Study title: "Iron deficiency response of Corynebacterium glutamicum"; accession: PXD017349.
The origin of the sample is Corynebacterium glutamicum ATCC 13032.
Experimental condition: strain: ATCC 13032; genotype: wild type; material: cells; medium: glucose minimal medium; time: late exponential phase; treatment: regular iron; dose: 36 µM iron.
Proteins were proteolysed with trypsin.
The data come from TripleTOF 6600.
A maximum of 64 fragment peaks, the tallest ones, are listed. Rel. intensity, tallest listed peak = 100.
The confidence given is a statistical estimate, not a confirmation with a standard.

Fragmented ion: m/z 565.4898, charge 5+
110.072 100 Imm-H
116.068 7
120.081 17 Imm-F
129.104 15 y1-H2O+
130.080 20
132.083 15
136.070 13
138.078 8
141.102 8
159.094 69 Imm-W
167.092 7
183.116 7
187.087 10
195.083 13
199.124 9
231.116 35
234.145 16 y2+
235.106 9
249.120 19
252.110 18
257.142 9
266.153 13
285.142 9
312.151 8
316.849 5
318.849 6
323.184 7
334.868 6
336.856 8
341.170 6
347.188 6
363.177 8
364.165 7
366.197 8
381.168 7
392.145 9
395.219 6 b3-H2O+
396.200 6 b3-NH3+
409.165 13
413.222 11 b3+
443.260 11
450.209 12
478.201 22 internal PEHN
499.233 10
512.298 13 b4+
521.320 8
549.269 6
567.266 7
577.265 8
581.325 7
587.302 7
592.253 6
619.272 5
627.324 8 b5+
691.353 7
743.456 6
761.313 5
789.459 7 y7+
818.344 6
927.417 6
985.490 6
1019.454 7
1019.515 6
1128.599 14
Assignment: KHFVDPAWPEHNPADGHVVTELISK
ID confidence: 60%
Precursor neutral mass: 2822.413 Da